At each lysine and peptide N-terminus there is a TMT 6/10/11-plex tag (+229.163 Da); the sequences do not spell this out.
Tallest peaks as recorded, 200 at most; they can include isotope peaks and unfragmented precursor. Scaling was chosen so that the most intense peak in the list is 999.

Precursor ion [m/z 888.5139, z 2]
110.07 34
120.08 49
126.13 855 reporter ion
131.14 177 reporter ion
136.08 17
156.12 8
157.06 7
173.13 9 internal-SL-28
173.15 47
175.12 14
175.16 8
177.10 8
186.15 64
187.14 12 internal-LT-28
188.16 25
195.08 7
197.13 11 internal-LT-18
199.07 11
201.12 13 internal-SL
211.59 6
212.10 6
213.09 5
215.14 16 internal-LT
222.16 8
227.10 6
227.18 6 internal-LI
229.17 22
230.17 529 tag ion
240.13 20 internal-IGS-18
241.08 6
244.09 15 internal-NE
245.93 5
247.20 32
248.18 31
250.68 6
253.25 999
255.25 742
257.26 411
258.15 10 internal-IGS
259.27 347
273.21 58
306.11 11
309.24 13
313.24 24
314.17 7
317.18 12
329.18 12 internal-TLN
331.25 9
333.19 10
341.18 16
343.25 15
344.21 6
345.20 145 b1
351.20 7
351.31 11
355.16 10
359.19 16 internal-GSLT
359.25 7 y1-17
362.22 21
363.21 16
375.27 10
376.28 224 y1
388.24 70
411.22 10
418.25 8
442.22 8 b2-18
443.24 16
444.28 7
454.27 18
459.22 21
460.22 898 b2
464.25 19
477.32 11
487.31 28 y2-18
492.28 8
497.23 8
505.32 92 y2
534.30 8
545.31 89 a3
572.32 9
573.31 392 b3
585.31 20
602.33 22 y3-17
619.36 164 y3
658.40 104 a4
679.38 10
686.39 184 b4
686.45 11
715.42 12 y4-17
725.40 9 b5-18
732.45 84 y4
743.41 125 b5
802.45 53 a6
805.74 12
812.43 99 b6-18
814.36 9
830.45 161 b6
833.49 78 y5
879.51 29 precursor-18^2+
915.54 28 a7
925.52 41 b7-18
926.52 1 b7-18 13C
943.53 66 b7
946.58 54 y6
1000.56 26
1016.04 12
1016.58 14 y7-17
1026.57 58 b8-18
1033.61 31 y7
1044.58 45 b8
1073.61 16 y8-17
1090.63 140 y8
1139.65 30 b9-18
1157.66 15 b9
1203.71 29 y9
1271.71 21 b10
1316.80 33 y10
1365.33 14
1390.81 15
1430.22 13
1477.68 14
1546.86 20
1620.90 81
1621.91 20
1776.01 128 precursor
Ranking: {"DDLIGSLTLNEK": "99%"}
Modifications: only the fixed ones; Chemical formula: C72[13C]8H136N16[15N]2O26; Calculated monoisotopic mass: 1775.0082 Da; Precursor error: +2.8 ppm; Matched intensity: 60%; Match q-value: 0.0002

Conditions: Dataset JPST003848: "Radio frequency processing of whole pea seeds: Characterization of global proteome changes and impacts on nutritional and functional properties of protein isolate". The origin of the sample is Lathyrus oleraceus subsp. oleraceus. Sample conditions: material: seed protein isolate. Enzymatic digestion was performed using trypsin. Acquisition was done on Q Exactive.